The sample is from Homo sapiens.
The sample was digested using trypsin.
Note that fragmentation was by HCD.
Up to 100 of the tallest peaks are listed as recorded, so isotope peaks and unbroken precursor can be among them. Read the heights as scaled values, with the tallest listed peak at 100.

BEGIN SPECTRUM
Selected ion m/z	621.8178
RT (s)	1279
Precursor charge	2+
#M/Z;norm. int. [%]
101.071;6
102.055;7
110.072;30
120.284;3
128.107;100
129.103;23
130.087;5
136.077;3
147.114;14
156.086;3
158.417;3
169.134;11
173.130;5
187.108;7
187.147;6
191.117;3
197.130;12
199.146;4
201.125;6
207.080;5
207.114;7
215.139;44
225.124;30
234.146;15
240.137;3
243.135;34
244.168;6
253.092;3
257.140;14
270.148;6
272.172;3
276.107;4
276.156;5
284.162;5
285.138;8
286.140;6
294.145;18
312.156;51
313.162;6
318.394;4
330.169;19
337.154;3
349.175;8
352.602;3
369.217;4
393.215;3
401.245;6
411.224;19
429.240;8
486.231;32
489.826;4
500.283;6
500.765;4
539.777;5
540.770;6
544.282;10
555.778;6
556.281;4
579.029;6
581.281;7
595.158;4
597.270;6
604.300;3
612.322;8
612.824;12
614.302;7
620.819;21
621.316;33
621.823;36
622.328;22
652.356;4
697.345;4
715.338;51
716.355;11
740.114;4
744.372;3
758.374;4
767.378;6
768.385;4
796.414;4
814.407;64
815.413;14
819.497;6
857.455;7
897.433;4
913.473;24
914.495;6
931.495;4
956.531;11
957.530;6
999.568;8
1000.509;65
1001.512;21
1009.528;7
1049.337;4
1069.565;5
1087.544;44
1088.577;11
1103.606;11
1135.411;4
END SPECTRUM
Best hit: (+42.01)-LSSVVTQHDSK (very strong)
Monoisotopic mass: 1241.6252 Da; Explained intensity: 68%; Cleavages seen: 10 of 10; From protein: Tyrosine--tRNA ligase, cytoplasmic (YARS1, P54577); Residues: 136-146; Species: Homo sapiens; Residues whose order the peaks leave open: none
Peak assignments:
101.071  imm(Q)
110.072  imm(H)
128.107  a1
129.103  y1-H2O
130.087  y1-NH3
147.114  y1
173.130  int VT-CO
187.108  int SV
199.146  int VV
201.125  int VT
215.139  a2
225.124  b2-H2O
234.146  y2
243.135  b2
253.092  int HD
312.156  b3-H2O
313.162  b3-H2O isotope
330.169  b3
349.175  y3
401.245  a4
411.224  b4-H2O
429.240  b4
486.231  y4
500.765  y9++
544.282  y10++
597.270  y5-NH3
612.824  precursor-H2O++
614.302  y5
621.823  precursor++
622.328  precursor++ isotope
715.338  y6
796.414  y7-H2O
814.407  y7
815.413  y7 isotope
913.473  y8
1000.509  y9
1001.512  y9 isotope
1087.544  y10